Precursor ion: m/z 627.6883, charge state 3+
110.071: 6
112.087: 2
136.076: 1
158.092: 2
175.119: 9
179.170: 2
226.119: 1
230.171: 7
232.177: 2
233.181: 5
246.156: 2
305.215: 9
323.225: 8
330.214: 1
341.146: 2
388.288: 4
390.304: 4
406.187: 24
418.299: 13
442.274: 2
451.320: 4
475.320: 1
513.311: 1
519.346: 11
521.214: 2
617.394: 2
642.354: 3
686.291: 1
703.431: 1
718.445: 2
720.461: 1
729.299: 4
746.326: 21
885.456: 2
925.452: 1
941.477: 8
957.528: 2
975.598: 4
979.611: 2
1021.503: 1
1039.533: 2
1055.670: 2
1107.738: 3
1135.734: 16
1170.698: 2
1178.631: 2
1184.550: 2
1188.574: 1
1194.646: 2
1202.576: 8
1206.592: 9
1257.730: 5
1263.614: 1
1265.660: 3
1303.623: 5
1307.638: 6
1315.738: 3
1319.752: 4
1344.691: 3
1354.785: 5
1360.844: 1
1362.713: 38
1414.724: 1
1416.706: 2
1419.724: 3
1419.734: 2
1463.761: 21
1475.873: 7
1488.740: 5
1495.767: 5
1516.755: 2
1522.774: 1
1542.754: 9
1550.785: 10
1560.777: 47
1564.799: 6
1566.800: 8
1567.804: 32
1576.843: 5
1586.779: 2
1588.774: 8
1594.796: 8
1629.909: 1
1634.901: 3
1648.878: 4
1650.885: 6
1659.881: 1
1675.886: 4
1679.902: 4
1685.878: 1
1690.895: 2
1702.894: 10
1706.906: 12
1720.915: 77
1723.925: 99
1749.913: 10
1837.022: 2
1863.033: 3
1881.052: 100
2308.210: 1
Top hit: (tmtpro)-LTPSK(tmtpro)PQN(deam)C(cam)AR (99%)
Formula: C68[13C]14H139N19[15N]4O24S
Monoisotopic mass: 1880.0435 Da
Precursor mass error: -0.2 ppm
Bonds covered: 9 of 10
Protein: Phospholipid phosphatase related 2 (Plppr2, F1LR33)
Protein positions: 335-345
Species: Rattus norvegicus
Observed mass: 1880.043 Da
Order not fixed by the main ion series: P6-Q7
Fragment matches: imm R-NH3 112.087; y1-NH3 158.092; y1 175.119; y2 246.156; whole tag 305.215; PQN(deam) internal 341.146; a1 390.304; y3 406.187; b1 418.299; b2 519.346; y4 521.214; PSK(tmtpro) internal 617.394; b4 703.431; TPSK(tmtpro) internal 718.445; y6-NH3 729.299; y6 746.326; PSK(tmtpro)PQN(deam) internal 957.528; a5 1107.738; b5 1135.734; y7 1178.631; y8 1265.660; y9-H2O 1344.691; b7 1360.844; y9 1362.713; y10 1463.761; b8 1475.873; p 1881.052

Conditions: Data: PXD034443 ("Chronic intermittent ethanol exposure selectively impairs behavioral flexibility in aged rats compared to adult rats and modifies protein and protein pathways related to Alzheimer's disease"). In terms of species, the sample is from Rattus norvegicus. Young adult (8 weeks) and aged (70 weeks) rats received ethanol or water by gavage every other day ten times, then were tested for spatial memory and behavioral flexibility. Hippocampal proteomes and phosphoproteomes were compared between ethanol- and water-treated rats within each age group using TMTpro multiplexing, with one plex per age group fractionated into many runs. Conditions of this sample: material: hippocampus; time: aged (70 weeks old at start); tmt mix: ethanol gavage and water gavage rats; fraction: 12. Digestion protease: trypsin. Mass spectrometer used: Q Exactive HF.